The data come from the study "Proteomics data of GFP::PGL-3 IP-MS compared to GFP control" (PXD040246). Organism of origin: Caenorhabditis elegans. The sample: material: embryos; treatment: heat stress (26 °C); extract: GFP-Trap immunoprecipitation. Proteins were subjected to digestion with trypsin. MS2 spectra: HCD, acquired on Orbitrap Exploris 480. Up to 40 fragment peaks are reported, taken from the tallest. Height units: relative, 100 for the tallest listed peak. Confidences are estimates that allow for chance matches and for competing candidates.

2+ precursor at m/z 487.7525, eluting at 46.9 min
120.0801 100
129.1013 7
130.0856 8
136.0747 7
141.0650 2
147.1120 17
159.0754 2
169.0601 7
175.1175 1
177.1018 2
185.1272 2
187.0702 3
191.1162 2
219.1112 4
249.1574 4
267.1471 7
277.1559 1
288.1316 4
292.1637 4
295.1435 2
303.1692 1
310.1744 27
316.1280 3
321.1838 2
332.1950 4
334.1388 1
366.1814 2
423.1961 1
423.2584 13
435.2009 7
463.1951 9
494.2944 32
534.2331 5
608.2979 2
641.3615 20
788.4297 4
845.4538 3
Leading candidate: EGFFALYK (prob. 0.99)
Chemical formula: C49H67N9O12
Calculated mass: 973.4909 Da
Share of listed intensity explained: 92%
Organism: Caenorhabditis elegans
Precursor neutral mass: 973.490 Da
Peaks accounted for: y1 147.1120; y2 310.1744; y3 423.2584; y4 494.2944; y5 641.3615; y5^2+ 321.1838; y6 788.4297; y7 845.4538; b2 187.0702; b3 334.1388; y1-18 129.1013; y1-17 130.0856; y2-18 292.1637; b2-18 169.0601; b3-18 316.1280; b4-18 463.1951; b5-18 534.2331; a2 159.0754; int AL 185.1272; int FA-28 191.1162; int FA 219.1112; int FF-28 267.1471; int FF 295.1435; int FAL 332.1950; int FFA 366.1814; F immonium 120.0801; Y immonium 136.0747